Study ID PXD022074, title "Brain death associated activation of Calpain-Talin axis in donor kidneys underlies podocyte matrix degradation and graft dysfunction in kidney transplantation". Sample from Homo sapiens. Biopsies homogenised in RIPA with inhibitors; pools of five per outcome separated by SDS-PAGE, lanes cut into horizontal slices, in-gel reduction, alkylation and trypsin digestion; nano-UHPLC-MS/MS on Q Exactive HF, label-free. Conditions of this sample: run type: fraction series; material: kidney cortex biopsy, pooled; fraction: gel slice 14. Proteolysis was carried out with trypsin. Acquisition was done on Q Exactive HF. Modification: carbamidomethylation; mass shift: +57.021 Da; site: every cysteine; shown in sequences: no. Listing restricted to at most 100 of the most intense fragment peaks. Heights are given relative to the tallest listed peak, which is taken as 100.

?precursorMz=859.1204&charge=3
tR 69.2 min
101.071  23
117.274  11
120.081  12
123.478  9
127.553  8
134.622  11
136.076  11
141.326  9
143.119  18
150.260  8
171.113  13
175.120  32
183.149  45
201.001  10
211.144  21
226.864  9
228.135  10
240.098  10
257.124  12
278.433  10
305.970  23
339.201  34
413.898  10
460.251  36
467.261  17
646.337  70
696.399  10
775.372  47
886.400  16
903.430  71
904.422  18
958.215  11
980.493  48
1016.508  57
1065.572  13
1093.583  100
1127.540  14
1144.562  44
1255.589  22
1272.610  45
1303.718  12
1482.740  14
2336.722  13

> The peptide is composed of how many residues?
22 residues long.

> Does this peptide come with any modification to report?
No modification to report.

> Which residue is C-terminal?
Arginine, written R.

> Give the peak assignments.
101.07,Q immonium
143.12,a2
171.11,b2
175.12,y1
183.15,internal LP-CO
211.14,internal LP
228.14,internal VQ
257.12,internal QQ
339.20,internal PIQ
460.25,y4
467.26,internal PIQQ
646.34,y5
775.37,y6
886.40,y7-NH3
903.43,y7
980.49,b9
1016.51,y8
1093.58,b10
1127.54,y9-NH3
1144.56,y9
1255.59,y10-NH3
1272.61,y10
1303.72,b12

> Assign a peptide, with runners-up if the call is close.
#1 GIVQNLHSMLPIQQLQEWGVER (confidence 99%)